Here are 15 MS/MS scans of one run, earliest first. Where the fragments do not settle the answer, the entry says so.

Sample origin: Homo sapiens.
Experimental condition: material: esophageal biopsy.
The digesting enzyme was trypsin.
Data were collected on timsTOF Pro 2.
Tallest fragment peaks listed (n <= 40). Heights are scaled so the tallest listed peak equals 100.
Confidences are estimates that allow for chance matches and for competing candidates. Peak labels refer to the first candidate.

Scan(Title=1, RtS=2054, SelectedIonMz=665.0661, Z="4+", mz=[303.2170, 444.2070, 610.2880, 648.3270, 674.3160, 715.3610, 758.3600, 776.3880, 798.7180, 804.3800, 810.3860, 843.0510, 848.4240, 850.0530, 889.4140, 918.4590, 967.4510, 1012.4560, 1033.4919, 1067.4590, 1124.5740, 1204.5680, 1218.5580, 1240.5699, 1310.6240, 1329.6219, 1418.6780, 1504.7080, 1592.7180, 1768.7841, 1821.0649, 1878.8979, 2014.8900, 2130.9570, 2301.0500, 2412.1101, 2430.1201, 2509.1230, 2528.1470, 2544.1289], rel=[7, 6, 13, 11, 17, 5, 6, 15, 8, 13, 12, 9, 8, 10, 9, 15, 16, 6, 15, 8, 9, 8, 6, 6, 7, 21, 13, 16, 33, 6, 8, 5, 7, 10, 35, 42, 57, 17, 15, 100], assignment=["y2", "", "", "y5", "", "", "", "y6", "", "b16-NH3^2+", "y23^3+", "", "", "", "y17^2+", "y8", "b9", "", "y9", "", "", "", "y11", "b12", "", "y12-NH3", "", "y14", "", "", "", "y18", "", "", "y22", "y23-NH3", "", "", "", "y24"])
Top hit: LDQGN(deam)LHTSVSSAQGQDAAQSEEKR [0.60] or LDQGNLHTSVSSAQGQDAAQSEEKR with an M+1 precursor [0.15] or LDQ(deam)GNLHTSVSSAQGQDAAQSEEKR [0.15]
Protein: Cornulin (CRNN, Q9UBG3)

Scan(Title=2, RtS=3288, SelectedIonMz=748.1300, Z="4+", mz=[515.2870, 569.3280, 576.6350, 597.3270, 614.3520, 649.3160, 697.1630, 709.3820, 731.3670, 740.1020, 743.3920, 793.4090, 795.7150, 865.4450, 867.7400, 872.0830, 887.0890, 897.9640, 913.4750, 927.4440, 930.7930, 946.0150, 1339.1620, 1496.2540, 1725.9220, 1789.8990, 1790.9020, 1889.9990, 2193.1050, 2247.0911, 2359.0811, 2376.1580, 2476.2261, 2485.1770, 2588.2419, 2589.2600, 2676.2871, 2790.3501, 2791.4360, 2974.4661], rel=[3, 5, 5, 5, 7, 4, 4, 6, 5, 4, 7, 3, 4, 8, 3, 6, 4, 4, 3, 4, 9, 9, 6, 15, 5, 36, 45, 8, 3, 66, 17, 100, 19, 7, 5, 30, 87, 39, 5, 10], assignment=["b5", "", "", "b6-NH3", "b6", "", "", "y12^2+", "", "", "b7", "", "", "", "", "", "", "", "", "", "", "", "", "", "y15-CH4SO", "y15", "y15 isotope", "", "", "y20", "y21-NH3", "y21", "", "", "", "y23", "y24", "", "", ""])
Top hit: SLLSNVEGDN(deam)AVPM(ox)QHNNRPTQPLKGR [0.35] or SLLSNVEGDNAVPM(ox)Q(deam)HNNRPTQPLKGR [0.20] or SLLSNVEGDNAVPM(ox)QHN(deam)NRPTQPLKGR [0.15] or SLLSNVEGDNAVPM(ox)QHNN(deam)RPTQPLKGR [0.15]

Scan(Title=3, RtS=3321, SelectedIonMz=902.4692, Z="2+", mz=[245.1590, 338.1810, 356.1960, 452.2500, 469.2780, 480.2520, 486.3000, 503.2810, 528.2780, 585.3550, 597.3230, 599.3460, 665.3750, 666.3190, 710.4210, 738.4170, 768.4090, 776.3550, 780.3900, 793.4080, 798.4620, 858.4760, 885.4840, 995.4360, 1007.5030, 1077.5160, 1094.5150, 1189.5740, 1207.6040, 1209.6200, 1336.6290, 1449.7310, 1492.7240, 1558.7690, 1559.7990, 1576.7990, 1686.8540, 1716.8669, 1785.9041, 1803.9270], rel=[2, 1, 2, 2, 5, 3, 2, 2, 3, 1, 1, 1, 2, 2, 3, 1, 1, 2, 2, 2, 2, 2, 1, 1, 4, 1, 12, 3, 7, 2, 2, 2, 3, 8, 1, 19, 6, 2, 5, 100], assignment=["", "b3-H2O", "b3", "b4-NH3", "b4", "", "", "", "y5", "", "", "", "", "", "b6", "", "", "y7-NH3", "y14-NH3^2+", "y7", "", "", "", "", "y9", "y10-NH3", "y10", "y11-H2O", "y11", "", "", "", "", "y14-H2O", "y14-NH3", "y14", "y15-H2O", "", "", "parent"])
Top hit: VQQLQISVDQHGD(-h2o)NLK [0.70] or VQQLQISVD(-h2o)QHGDNLK [0.05]

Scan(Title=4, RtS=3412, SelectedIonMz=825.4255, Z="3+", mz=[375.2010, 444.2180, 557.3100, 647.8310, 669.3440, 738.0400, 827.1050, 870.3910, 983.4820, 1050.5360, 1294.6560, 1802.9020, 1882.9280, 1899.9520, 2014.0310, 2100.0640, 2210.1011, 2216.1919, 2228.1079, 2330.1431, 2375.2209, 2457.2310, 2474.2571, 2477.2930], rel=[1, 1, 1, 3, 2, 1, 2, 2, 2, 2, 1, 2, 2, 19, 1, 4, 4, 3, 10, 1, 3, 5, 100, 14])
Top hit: no reliable match

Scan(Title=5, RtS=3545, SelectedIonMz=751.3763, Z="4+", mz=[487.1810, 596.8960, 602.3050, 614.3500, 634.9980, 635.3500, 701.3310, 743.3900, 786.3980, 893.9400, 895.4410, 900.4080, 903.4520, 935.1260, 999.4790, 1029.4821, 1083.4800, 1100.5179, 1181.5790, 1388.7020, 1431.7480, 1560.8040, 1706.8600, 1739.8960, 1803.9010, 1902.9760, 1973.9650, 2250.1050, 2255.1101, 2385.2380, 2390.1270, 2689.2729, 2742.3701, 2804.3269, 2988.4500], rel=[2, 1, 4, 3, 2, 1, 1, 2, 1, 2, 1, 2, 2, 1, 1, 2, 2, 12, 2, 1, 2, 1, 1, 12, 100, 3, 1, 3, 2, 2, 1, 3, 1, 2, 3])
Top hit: not identified

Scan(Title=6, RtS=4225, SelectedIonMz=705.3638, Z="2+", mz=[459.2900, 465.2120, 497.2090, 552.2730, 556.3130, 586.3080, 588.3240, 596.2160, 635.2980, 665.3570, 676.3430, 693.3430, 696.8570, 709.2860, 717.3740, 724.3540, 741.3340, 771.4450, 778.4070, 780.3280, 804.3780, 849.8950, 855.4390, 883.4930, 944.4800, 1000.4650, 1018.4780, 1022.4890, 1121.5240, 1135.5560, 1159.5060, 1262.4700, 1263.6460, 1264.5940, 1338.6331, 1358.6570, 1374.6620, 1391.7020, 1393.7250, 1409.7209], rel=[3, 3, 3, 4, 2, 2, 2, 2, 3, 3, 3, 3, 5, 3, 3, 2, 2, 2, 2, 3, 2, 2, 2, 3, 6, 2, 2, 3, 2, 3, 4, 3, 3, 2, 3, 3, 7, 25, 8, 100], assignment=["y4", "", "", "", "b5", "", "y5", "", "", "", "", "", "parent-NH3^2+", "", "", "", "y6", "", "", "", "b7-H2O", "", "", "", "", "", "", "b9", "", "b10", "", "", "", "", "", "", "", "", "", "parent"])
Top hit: NKLAELEEALQK with an aluminium ion in place of three protons (+23.958 Da) (unlocalised) [0.40]

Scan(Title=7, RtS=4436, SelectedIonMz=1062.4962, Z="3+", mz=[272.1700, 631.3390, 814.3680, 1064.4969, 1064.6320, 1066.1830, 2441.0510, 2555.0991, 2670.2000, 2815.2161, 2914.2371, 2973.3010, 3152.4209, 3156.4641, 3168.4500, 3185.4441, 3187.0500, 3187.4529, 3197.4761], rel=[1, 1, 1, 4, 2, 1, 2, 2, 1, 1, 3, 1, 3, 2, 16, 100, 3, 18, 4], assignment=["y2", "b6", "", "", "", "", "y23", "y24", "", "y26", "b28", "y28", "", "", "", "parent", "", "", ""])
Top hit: VLSAM(ox)INSNDDNGVLAGNW(diox)SGTYTGGRDPR [0.30]

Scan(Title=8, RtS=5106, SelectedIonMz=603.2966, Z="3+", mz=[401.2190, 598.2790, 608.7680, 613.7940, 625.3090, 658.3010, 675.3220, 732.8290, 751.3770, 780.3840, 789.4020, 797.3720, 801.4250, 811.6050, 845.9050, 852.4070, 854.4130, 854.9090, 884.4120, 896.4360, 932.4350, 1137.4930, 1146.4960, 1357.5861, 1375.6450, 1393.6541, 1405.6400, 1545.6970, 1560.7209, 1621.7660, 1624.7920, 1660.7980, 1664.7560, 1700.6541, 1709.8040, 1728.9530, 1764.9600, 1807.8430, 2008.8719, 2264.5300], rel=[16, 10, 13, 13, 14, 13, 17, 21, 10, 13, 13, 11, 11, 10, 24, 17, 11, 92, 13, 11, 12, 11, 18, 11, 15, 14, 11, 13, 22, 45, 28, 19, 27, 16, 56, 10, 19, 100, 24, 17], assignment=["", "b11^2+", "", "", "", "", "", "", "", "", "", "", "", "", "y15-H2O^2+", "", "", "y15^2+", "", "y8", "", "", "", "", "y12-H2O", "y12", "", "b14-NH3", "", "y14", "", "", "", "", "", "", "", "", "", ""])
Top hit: VSLDVNHFAPDELTVK with an aluminium ion in place of three protons (+23.958 Da); the site is not settled [0.35]

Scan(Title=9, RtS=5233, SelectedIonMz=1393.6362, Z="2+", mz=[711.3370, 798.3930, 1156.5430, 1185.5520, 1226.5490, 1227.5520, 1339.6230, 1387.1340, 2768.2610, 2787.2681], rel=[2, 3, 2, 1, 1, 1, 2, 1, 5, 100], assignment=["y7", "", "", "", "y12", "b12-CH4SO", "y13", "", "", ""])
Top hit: VLSAM(ox)INSNDDN(deam)GVLAGNWSGTYTGGR [0.35] or VLSAM(ox)IN(deam)SNDDNGVLAGNWSGTYTGGR [0.10] or VLSAM(ox)INSN(deam)DDNGVLAGNWSGTYTGGR [0.10] or VLSAM(ox)INSNDDNGVLAGNWSGTYTGGR with an M+1 precursor [0.05]

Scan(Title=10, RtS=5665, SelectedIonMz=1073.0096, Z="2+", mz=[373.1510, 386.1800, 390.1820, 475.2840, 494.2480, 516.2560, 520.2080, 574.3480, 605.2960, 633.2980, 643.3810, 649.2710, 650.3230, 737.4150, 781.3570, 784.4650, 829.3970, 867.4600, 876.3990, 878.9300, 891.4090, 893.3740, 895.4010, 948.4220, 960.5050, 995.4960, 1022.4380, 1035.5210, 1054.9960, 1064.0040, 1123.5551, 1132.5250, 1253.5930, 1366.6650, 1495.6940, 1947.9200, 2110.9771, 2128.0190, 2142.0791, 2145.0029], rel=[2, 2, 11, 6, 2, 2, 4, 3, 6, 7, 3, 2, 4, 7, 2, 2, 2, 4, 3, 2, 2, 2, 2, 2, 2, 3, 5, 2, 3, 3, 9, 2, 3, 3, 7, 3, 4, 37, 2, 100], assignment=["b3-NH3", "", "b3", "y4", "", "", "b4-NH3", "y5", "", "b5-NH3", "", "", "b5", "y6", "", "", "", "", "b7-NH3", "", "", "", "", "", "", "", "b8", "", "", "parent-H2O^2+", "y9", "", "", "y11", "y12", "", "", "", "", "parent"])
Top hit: QAW(kyn)FIENEEQEYVQTVK [0.35]

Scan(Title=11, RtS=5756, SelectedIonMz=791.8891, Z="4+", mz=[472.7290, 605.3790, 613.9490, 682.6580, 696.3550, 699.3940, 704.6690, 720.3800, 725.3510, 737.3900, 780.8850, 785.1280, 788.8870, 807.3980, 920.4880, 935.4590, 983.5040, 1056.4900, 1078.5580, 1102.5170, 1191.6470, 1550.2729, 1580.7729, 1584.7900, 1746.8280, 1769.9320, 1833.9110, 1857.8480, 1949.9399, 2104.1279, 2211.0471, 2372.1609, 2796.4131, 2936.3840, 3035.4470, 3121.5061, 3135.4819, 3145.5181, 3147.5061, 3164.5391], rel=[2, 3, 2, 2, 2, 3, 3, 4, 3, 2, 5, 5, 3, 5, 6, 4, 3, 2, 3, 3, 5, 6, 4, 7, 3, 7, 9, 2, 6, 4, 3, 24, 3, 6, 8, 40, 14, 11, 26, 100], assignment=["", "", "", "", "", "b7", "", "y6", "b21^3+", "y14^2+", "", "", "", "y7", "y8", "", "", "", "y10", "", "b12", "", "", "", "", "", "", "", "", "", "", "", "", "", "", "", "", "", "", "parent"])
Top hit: KVADALTNAVAHVDDM(ox)PNALSALSDLHAHK + an aluminium ion in place of three protons (+23.958 Da) (site open) [0.40]

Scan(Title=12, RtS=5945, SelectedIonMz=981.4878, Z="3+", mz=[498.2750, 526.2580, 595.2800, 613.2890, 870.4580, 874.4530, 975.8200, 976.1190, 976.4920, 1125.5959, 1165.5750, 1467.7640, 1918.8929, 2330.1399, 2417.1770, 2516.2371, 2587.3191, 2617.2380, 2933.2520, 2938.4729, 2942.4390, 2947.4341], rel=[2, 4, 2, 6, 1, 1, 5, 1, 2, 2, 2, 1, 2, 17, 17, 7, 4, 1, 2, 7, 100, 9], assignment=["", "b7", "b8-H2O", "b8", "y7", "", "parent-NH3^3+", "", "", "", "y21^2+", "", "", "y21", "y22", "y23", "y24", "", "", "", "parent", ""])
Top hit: GGPGSAVSPYPTFNPSSDVAALHK(fo)AIM(ox)VK [0.35]

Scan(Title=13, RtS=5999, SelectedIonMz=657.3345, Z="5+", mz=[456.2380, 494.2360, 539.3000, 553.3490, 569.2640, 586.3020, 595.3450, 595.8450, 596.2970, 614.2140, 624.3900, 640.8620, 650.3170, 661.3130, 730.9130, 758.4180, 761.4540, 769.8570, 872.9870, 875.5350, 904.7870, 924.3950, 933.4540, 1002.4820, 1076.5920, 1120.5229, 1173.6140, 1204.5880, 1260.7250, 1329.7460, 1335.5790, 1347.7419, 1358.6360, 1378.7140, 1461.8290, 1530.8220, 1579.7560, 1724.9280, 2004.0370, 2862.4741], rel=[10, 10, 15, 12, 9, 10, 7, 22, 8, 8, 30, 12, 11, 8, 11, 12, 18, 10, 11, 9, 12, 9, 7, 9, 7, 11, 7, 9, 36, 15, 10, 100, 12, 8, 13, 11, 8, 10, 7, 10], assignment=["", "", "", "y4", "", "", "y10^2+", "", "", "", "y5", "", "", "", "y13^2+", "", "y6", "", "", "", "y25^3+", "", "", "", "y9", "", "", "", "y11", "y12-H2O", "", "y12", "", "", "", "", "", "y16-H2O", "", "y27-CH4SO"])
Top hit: VADALTN(deam)AVAHVDDM(ox)PNALSALSDLHAHKLR [0.35] or VADALTNAVAHVDDM(ox)PN(deam)ALSALSDLHAHKLR [0.20] or VADALTNAVAHVDDM(ox)PNALSALSDLHAHKLR with an M+1 precursor [0.15]

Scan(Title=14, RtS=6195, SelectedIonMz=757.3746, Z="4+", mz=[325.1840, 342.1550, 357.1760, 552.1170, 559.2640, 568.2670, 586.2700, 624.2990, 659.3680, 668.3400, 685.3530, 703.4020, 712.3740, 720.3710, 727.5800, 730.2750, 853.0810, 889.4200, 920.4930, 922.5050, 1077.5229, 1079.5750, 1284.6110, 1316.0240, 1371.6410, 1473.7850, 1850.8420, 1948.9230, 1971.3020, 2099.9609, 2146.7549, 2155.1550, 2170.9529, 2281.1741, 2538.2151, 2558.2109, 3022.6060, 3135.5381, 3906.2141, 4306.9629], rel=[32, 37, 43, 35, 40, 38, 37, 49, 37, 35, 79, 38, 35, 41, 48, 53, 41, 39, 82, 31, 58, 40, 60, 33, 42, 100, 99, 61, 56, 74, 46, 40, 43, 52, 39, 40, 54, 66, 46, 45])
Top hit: no reliable match

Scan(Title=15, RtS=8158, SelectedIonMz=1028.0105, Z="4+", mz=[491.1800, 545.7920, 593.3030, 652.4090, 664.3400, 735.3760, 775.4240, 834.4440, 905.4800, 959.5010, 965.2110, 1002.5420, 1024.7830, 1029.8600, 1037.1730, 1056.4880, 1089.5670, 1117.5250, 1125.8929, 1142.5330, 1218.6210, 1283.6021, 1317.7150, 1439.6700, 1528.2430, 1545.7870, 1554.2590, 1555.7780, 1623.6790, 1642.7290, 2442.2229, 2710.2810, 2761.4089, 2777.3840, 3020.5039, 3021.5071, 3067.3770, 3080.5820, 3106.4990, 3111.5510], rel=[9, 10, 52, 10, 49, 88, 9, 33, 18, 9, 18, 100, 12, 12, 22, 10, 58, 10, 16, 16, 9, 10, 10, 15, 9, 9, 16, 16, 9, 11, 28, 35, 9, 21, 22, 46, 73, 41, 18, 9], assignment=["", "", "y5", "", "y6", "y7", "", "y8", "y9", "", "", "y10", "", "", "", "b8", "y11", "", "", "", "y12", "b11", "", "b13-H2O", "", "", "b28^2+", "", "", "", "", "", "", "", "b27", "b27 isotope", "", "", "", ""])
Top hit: LPEEWSQWLGGSSWP(ox)GYVRPLPPAAIESPAVAAPAYSR [0.25] or LPEEWSQWLGGSSW(ox)PGYVRPLPPAAIESPAVAAPAYSR [0.05]